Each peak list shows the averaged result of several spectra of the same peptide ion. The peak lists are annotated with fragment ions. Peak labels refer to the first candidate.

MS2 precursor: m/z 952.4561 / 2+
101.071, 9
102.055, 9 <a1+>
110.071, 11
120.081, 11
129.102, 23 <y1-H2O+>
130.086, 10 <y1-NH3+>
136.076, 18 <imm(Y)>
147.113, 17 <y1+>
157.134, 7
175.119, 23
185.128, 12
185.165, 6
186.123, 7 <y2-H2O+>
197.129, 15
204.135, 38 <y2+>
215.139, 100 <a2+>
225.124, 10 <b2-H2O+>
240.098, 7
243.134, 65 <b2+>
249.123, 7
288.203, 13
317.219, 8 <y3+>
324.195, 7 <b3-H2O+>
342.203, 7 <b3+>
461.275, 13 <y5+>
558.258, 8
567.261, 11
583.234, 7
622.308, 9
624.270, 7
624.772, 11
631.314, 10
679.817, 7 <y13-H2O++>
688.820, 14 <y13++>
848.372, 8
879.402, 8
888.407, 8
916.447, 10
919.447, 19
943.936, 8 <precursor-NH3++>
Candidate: ELVADDATNTVYISGIGK, carrying a potassium ion in place of a proton (+37.956 Da) at an undetermined site
Reliability: very likely
Not ruled out: none close
Taxon: Escherichia coli

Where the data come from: The sample material stems from Escherichia coli. Fragmentation used: HCD.